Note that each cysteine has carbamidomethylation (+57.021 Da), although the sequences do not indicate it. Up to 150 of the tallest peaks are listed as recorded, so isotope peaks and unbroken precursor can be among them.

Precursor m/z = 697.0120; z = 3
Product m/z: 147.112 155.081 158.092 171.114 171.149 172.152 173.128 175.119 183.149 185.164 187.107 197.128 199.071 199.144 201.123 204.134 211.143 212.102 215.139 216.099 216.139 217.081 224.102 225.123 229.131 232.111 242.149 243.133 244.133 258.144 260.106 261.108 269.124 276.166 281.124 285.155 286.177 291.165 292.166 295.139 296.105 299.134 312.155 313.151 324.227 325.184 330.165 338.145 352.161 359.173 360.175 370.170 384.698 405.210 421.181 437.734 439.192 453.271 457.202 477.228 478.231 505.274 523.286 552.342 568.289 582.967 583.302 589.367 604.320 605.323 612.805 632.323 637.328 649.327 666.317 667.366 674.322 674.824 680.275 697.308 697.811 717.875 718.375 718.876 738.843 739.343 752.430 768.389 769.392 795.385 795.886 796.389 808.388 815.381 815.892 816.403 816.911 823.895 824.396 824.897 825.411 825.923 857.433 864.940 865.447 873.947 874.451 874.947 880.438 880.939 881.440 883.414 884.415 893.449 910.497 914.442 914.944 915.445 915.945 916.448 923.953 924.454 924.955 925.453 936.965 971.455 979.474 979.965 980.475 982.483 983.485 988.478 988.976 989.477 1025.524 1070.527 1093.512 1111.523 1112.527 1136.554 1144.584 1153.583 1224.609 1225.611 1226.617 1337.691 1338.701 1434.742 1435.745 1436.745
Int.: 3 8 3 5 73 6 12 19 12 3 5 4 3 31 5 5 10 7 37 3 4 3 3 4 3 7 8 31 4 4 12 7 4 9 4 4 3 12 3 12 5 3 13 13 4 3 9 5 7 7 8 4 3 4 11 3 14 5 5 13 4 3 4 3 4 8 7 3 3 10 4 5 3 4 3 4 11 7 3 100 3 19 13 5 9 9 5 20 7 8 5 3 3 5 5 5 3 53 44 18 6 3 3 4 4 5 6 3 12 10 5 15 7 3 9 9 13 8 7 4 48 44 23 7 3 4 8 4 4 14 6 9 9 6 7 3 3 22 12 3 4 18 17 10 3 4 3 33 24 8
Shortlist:
#1 LESIGLENTEENRQVW[+15.9949]R	0.40
Identified fragments: y13++ at 823.895, y15++ at 923.953, y13++ isotope at 824.396, y15++ isotope at 924.454, a2 at 215.139, b2 at 243.133, y15++ 2nd isotope at 924.955, y1 at 175.119, y13++ 2nd isotope at 824.897, y15-H2O++ at 914.944, b3-H2O at 312.155, y14++ at 880.438, y10++ at 674.322, y14++ isotope at 880.939, y16++ isotope at 988.976, b3 at 330.165, y11++ at 738.843, y11++ isotope at 739.343, y16++ at 988.478, y15-H2O++ isotope at 915.445, y12++ at 795.385, y16-H2O++ at 979.474, y10++ isotope at 674.824, y15++ 3rd isotope at 925.453, y15-H2O++ 2nd isotope at 915.945, y16++ 2nd isotope at 989.477, y14++ 2nd isotope at 881.440, y12++ isotope at 795.886, y13-NH3++ at 815.381, int. SIG at 258.144, b2-H2O at 225.123, y15-H2O++ 3rd isotope at 916.448, y4 at 604.320, y6++ at 437.734, y12++ 2nd isotope at 796.389, y1-NH3 at 158.092, y6-NH3 at 857.433

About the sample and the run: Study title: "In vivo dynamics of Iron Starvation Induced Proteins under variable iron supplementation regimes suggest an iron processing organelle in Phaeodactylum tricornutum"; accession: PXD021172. Sample: Phaeodactylum tricornutum. Recorded for this sample: material: cells. The peptides come from proteins digested with trypsin. MS used: Q Exactive Plus.